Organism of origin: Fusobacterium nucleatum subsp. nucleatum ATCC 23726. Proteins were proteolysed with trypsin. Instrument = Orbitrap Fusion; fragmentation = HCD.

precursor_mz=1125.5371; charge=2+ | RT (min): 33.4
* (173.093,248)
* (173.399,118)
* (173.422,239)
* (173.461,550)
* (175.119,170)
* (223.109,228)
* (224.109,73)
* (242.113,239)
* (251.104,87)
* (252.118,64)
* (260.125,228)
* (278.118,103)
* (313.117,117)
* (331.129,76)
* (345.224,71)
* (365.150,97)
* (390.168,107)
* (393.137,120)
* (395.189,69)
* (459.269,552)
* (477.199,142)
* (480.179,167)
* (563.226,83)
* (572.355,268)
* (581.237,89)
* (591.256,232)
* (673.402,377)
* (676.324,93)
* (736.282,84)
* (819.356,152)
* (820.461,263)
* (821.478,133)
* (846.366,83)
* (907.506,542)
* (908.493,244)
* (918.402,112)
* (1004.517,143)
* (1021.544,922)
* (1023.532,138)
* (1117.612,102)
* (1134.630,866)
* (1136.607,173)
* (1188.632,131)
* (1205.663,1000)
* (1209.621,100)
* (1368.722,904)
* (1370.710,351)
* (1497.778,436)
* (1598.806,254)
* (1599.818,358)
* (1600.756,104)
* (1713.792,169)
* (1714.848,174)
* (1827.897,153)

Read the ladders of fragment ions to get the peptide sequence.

The neutral mass is 2249.060 Da for the 2+ precursor at m/z 1125.5371.

The y-ion series, read from the C-terminus, with a start of 19.018 (water plus a proton):
y1 175.119: +156.101 = R
y3 345.224: +170.105 = a gap consistent with A + V, or G + L/I
y(n) 459.269: +114.045 = maybe N, or G + G
y(n) 572.355: +113.086 = L/I
y(n) 673.402: +101.047 = T
y(n) 820.461: +147.059 = F
y(n) 907.506: +87.045 = S
y(n) 1021.544: +114.038 = N
y(n) 1134.630: +113.086 = L/I
y(n) 1205.663: +71.033 = A
y(n) 1368.722: +163.059 = Y
y(n) 1497.778: +129.056 = E
y(n) 1827.897: +330.119 = an open gap
Taking the last y ion from MH+ leaves 422.17 = an open gap

Series: b; read from: N-terminus; start: a proton (1.007):
b2 173.093: +172.086 = a gap consistent with A + T
b3 260.125: +87.032 = S

Given the precursor mass, the b ion at 260.125 and the y ion at 1827.897 break bonds that are 163.05 apart: Y

Combined: [gap 172.086]SY[gap 330.119]EYALNSFTL[gap 114.045][gap 170.105]R. These steps give only the mass of each gap. I and L are not distinguished.

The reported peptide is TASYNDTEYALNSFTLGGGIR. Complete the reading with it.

TA weighs 172.085, for the gap of 172.086.
NDT weighs 330.118, for the gap of 330.119.
GG weighs 114.043, for the gap of 114.045.
GI weighs 170.106, for the gap of 170.105.
Calculated mass 2249.060 Da; observed 2249.060 Da.

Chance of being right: 99%
Peaks accounted for:
173.093  b2
175.119  y1
223.109  internal SY-CO
224.109  internal SY-CO iso1
242.113  b3-H2O
251.104  internal SY
260.125  b3
313.117  internal NDT-H2O
331.129  internal NDT
345.224  y3
459.269  y5
572.355  y6
673.402  y7
736.282  b7-NH3
820.461  y8
907.506  y9
1004.517  y10-NH3
1021.544  y10
1117.612  y11-NH3
1134.630  y11
1188.632  y12-NH3
1205.663  y12
1368.722  y13
1497.778  y14
1598.806  y15
1599.818  y15 iso1
1827.897  y17